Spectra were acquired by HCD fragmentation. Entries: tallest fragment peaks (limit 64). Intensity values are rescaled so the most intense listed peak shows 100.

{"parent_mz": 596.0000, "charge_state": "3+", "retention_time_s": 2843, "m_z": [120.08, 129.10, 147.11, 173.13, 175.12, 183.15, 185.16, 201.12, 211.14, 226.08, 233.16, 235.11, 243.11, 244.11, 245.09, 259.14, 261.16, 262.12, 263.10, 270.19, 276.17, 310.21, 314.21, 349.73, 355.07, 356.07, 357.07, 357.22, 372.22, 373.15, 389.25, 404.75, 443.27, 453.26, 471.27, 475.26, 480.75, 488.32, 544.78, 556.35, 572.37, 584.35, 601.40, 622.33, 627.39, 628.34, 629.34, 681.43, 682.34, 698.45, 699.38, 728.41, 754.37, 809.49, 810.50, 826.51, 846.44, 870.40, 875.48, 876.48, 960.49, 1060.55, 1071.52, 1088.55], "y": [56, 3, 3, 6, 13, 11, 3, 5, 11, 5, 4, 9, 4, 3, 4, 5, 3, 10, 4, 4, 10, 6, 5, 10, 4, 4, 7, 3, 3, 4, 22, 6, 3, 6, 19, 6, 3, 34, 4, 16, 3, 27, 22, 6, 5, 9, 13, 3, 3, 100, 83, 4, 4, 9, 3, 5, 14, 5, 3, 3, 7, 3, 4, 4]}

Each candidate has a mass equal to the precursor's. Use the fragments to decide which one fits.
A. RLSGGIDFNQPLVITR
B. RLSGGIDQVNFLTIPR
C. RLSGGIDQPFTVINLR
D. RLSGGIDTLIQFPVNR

Answer: A

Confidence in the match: 0.99
Peak identities: y1 at 175.12, y2 at 276.17, y3 at 389.25, y4 at 488.32, y5 at 601.40, y6 at 698.45, y6^2+ at 349.73, y7 at 826.51, b2 at 270.19, b3 at 357.22, b5 at 471.27, b6 at 584.35, b7 at 699.38, b8 at 846.44, b9 at 960.49, b9^2+ at 480.75, b10 at 1088.55, b10^2+ at 544.78, y2-NH3 at 259.14, y3-NH3 at 372.22, y6-NH3 at 681.43, y7-NH3 at 809.49, y7-H2O^2+ at 404.75, b5-H2O at 453.26, b10-NH3 at 1071.52, a5 at 443.27, a6 at 556.35, a10 at 1060.55, int. LS-CO at 173.13, int. PL-CO at 183.15, int. LS at 201.12, int. PL at 211.14, int. DF-CO at 235.11, int. NQ at 243.11, int. FN at 262.12, int. DF at 263.10, int. PLV at 310.21, int. VIT at 314.21, Imm-F at 120.08